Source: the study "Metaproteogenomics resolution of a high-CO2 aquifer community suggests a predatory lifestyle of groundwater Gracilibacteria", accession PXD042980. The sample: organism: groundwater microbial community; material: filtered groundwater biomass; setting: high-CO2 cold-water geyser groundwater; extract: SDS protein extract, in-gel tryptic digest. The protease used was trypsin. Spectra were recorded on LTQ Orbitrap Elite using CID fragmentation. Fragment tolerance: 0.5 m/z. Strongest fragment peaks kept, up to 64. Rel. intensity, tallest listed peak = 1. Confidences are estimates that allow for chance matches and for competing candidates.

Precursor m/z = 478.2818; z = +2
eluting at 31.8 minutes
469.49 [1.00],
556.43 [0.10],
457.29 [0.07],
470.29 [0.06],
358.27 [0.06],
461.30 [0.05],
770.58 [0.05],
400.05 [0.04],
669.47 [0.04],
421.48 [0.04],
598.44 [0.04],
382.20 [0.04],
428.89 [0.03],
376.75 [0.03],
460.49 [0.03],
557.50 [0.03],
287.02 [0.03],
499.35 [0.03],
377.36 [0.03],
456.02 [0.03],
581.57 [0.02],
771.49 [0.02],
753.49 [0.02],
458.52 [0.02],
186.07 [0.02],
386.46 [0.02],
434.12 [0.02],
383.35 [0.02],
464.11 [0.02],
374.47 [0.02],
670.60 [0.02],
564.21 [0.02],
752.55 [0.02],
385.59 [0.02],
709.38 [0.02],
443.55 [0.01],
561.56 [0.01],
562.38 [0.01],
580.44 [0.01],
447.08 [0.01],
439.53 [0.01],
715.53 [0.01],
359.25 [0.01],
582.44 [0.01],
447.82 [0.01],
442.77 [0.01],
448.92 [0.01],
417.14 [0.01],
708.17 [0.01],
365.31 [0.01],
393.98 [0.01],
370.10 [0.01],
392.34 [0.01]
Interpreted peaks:
- 358.27: y4
- 457.29: y5 +V
- 556.43: y6 +V
- 669.47: y7 +L
- 770.58: y8 +T
- 499.35: b5
- 598.44: b6 +V
- 382.20: b4-H2O
- 469.49: precursor-H2O 2+
- 359.25: y4 iso1
- 557.50: y6 iso1
- 670.60: y7 iso1
- 771.49: y8 iso1
Proposed peptides:
- ANTLVVPGGK [favoured]
- ANTIVVPGGK [outside chance]